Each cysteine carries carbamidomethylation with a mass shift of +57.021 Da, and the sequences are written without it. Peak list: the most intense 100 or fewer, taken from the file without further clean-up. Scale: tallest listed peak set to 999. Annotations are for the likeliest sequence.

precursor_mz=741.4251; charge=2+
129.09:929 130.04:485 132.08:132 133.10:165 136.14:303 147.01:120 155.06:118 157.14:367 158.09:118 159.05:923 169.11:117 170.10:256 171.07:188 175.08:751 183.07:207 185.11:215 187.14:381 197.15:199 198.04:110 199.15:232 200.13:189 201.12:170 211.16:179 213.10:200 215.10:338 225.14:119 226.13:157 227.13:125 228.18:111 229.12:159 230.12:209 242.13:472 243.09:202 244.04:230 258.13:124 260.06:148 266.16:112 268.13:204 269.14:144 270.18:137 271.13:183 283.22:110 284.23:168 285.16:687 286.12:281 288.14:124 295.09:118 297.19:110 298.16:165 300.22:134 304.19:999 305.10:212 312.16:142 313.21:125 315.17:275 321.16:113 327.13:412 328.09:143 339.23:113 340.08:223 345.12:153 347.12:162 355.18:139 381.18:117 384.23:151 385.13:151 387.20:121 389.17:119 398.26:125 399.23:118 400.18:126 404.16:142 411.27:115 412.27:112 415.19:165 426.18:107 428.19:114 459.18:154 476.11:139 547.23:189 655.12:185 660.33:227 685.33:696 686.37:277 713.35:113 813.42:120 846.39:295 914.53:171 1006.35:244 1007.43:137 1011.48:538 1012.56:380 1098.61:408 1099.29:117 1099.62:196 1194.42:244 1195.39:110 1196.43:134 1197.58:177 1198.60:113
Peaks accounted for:
ion	m/z
y1 +R	175.08
y3 +TQ	404.16
y6 +PLA	685.33
y7 +K	813.42
y8 +T	914.53
y9 +P	1011.48
y10 +S	1098.61
y11 +V	1197.58
b1 +[+43.0058]-I	157.14
b2 +Q	285.16
b3 +V	384.23
y3-NH3	387.20
b2-NH3	268.13
a1	129.09
y6 isotope	686.37
y9 isotope	1012.56
y11 isotope	1198.60
Sequences that fit:
- [+43.0058]-IQVSPTKPLATQR: more likely than not
Neutral mass: 1480.836 Da

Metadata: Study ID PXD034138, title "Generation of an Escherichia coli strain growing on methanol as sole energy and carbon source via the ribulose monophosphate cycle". Material from Escherichia coli was analysed. Conditions of this sample: material: cells. Proteins were digested with trypsin. MS/MS acquired on Orbitrap Fusion Lumos. Fragment tolerance: 0.5 m/z.